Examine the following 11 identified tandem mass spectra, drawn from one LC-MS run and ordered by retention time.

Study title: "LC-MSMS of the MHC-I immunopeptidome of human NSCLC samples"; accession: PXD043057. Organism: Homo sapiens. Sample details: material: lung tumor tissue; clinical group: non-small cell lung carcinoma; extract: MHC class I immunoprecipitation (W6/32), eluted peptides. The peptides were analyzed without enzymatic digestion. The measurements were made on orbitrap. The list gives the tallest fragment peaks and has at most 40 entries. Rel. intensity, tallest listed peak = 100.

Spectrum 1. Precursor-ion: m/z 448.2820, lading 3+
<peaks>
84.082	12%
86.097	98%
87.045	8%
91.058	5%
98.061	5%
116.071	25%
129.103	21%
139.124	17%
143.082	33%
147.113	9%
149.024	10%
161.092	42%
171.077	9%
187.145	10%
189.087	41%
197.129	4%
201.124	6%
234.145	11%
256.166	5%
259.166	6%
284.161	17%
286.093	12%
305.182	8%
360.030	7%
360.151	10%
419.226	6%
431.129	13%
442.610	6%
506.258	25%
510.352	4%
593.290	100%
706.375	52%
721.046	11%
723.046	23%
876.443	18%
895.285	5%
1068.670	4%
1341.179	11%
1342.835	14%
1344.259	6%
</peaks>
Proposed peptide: PRKKPFSVKQK
Confidence: strong, 90%
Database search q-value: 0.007
Matched peaks: 84.08 (immonium K-17); 129.10 (y1-18); 147.11 (y1); 442.61 (prec-17(3+)); 510.35 (b4); 1068.67 (b9); 1342.84 (prec)
Probable second peptide in the scan: STISSNASK, charge 2, m/z 447.73; its peaks: 189.09 (b2); 234.15 (y2); 305.18 (y3); 419.23 (y4); 506.26 (y5); 593.29 (y6); 706.38 (y7)

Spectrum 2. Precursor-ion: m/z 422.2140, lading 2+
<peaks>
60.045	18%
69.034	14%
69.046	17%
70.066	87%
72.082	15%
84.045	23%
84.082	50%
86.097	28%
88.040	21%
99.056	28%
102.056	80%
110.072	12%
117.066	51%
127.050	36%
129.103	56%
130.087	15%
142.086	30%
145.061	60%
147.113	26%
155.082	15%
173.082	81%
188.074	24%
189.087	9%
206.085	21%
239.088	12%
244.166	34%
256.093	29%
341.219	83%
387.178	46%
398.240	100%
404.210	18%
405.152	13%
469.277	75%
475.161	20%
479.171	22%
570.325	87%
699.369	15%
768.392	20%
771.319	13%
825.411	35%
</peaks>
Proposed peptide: GSETAGPPK
Confidence: very strong, 99%
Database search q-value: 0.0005
Matched peaks: 60.05 (immonium S); 70.07 (immonium P); 84.05 (immonium E-18); 84.08 (immonium K-17); 102.06 (immonium E); 117.07 (a2); 127.05 (b2-18); 129.10 (y1-18); 130.09 (y1-17); 145.06 (b2); 147.11 (y1); 155.08 (internal-GP); 244.17 (y2); 256.09 (b3-18); 341.22 (y3); 398.24 (y4); 469.28 (y5); 570.33 (y6); 699.37 (y7); 768.39 (y8-18)

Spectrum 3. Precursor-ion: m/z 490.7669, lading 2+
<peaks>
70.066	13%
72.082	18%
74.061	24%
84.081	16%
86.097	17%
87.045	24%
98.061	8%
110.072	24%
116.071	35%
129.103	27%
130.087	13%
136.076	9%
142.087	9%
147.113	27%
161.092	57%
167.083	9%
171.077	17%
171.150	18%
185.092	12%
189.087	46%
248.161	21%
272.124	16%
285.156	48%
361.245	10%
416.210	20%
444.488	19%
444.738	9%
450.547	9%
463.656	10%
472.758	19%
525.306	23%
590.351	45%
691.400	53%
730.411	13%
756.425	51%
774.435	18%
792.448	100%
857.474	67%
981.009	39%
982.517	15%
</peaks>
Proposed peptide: STTTTQITK
Confidence: very strong, 99%
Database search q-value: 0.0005
Matched peaks: 74.06 (immonium T); 84.08 (immonium K-17); 86.10 (immonium L/I); 129.10 (y1-18); 130.09 (y1-17); 147.11 (y1); 161.09 (a2); 171.08 (b2-18); 189.09 (b2); 248.16 (y2); 272.12 (b3-18); 361.25 (y3); 590.35 (y5); 691.40 (y6); 774.44 (y7-18); 792.45 (y7)

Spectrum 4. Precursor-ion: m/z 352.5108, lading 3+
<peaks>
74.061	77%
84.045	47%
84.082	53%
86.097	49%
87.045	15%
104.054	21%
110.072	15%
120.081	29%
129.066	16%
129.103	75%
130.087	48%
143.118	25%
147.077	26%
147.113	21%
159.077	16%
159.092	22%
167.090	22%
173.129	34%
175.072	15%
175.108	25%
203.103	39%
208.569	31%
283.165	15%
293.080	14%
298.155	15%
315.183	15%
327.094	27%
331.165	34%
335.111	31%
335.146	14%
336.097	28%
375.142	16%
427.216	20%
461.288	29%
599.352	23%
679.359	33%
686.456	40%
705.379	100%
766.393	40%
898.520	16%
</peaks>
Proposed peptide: TTSSSMWKK
Confidence: very strong, 99%
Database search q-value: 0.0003
Matched peaks: 74.06 (y1(2+)); 84.08 (immonium K-17); 104.05 (immonium M); 129.10 (y1-18); 130.09 (y1-17); 147.11 (y1); 159.09 (immonium W); 175.11 (a2); 203.10 (b2); 427.22 (y7(2+)); 461.29 (y3); 679.36 (y5); 766.39 (y6)

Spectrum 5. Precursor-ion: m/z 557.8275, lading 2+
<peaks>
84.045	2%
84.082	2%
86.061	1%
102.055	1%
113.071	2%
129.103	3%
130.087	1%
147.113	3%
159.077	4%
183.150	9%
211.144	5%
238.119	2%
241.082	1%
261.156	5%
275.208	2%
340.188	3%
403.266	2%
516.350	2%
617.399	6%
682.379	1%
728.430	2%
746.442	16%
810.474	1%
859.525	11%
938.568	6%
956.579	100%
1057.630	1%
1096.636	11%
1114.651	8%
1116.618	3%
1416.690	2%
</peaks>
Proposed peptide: GTPLETIQKK
Confidence: very strong, 99%
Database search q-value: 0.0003
Matched peaks: 84.05 (immonium E-18); 84.08 (immonium K-17); 102.06 (immonium E); 129.10 (y1-18); 130.09 (y1-17); 147.11 (y1); 159.08 (b2); 183.15 (internal-PL-28); 211.14 (internal-PL); 238.12 (b3-18); 275.21 (y2); 340.19 (internal-PLE); 403.27 (y3); 516.35 (y4); 617.40 (y5); 682.38 (internal-PLETIQ); 728.43 (y6-18); 746.44 (y6); 859.53 (y7); 938.57 (y8-18); 956.58 (y8); 1057.63 (y9); 1114.65 (prec)

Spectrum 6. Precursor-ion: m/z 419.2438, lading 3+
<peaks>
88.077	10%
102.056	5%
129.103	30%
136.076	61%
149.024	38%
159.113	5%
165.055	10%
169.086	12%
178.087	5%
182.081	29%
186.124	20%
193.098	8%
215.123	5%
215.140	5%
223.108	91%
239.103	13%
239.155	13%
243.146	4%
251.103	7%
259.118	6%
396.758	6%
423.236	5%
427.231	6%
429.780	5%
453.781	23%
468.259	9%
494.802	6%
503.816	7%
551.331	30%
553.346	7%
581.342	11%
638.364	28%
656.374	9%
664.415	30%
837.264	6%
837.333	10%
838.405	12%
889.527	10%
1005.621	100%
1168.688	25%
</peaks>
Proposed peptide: SYVNKIKTRF
Confidence: very strong, 99%
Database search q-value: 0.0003
Matched peaks: 136.08 (immonium Y); 223.11 (a2); 243.15 (internal-NK); 251.10 (b2); 396.76 (y6(2+)); 423.24 (y3); 453.78 (y7(2+)); 494.80 (y8-17(2+)); 551.33 (y4); 664.42 (y5); 889.53 (y7-17); 1005.62 (y8); 1168.69 (y9)

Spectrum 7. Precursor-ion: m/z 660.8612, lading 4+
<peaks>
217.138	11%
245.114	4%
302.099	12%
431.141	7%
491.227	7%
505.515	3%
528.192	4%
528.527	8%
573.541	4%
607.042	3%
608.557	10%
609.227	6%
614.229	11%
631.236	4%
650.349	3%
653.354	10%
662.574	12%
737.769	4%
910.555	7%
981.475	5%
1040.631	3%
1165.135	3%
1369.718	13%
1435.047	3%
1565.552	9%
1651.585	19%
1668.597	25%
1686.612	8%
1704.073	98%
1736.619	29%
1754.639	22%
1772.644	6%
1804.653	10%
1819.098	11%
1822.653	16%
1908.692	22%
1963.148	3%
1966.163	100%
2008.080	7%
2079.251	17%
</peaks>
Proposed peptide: [+42.0106]-SGDEMIFDPTMSKKKKKKKKPF
Confidence: strong, 90%
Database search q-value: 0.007
Matched peaks: 302.10 (b3); 431.14 (b4); 607.04 (y15(3+)); 1704.07 (y14); 1819.10 (y15); 1966.16 (y16); 2079.25 (y17)

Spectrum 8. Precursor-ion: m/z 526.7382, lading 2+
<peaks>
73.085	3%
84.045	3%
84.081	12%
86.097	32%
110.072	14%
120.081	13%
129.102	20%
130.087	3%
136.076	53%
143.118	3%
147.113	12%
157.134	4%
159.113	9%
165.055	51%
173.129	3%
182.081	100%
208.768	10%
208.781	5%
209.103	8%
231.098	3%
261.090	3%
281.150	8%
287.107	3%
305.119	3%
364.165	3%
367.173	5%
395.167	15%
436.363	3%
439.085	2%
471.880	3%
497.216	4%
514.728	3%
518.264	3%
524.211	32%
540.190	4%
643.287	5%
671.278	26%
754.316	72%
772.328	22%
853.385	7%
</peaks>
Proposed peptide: DAAHEFTVY
Confidence: very strong, 99%
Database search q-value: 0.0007
Matched peaks: 84.05 (immonium E-18); 110.07 (immonium H); 120.08 (immonium F); 136.08 (immonium Y); 182.08 (y1); 209.10 (internal-AH); 281.15 (y2); 367.17 (a4); 395.17 (b4); 524.21 (b5); 643.29 (a6); 671.28 (b6); 754.32 (b7-18); 772.33 (b7); 853.39 (b8-18)

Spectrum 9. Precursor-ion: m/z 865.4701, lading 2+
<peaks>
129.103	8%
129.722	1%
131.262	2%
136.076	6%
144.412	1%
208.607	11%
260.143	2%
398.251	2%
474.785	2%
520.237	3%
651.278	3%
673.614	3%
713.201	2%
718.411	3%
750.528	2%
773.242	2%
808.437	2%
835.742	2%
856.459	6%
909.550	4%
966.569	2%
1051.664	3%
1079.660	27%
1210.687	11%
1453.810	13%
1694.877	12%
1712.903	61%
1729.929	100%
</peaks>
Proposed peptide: QLRPSLITGIMKDSGN
Confidence: strong, 90%
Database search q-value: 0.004
Matched peaks: 398.25 (b3); 474.79 (b9-18(2+)); 520.24 (y5); 651.28 (y6); 718.41 (b13-18(2+)); 856.46 (prec-18(2+)); 909.55 (b8); 966.57 (b9); 1051.66 (a10); 1079.66 (b10); 1210.69 (b11); 1453.81 (b13); 1729.93 (prec)

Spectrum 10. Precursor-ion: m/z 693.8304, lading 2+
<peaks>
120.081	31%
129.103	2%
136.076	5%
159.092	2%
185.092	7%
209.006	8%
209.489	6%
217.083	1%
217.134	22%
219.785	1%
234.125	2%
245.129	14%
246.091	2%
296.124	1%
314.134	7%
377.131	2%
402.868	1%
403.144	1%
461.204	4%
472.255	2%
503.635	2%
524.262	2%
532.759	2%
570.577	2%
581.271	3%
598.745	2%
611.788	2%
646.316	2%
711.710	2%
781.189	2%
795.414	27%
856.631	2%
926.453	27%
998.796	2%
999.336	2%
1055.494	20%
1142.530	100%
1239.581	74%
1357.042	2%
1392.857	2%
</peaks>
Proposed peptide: FPSEMTGIWRY
Confidence: very strong, 99%
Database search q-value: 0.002
Matched peaks: 120.08 (immonium F); 136.08 (immonium Y); 159.09 (immonium W); 185.09 (internal-PS); 217.08 (internal-SE); 217.13 (a2); 245.13 (b2); 296.12 (internal-PSE-18); 314.13 (internal-PSE); 461.20 (b4); 524.26 (y3); 611.79 (y10-17(2+)); 795.41 (y6); 926.45 (y7); 1055.49 (y8); 1142.53 (y9); 1239.58 (y10)

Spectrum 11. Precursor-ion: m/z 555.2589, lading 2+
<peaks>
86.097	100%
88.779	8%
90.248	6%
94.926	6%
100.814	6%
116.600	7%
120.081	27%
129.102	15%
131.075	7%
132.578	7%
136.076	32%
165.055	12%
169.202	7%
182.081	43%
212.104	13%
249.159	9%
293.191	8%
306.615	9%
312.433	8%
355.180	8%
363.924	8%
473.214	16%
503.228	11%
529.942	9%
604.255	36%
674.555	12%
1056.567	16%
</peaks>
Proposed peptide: NPFNMPNLY
Confidence: very strong, 99%
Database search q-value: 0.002
Matched peaks: 86.10 (immonium L/I); 120.08 (immonium F); 136.08 (immonium Y); 182.08 (y1); 212.10 (b2); 473.21 (b4); 604.26 (b5)